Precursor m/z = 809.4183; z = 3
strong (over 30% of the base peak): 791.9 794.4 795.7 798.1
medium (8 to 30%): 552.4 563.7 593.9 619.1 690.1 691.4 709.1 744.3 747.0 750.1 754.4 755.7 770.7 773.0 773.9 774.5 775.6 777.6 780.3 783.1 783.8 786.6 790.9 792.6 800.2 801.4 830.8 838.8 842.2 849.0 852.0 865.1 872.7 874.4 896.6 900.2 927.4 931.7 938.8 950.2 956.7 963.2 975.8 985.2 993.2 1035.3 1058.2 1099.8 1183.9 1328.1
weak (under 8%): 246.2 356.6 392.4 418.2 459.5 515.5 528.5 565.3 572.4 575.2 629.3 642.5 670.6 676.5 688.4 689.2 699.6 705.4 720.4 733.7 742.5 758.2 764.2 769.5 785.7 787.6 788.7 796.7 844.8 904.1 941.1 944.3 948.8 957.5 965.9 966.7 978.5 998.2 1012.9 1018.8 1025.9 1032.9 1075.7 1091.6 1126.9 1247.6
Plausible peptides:
* LYQVEYAM(ox)EAISNAGAAIGVLAR, highly likely, 90%
Mods: oxidation on M8
Molecular formula: C107H172N28O34S
Calculated monoisotopic mass: 2425.2311 Da
Intensity explained: 16%
Bond coverage: 7 of 22
Precursor neutral mass: 2425.233 Da
Residues the ladder does not order: L1-Y2, Q3-A7, M8-E9, A10-A17, V20-L21, A22-R23
Assigned peaks:
246.2 y(2)
515.5 y(5)
642.5 y(14)^2
780.3 y(16)^2
791.9 b(14)-H2O^2
900.2 b(17)^2
956.7 b(18)^2
985.2 b(19)^2
1075.7 y(21)^2

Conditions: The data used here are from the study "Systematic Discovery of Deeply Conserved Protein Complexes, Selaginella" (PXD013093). Species sampled: Selaginella moellendorffii. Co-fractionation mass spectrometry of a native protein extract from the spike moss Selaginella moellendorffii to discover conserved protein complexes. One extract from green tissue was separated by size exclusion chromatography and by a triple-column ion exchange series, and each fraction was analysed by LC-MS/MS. Sample details: run type: fraction series; material: green tissue; extract: native protein extract, size exclusion chromatography; fraction: SEC fraction 40. Enzyme used for proteolysis: trypsin. Analysis was carried out on Orbitrap Fusion Lumos. The fragment scans are low resolution (about ±0.5 m/z).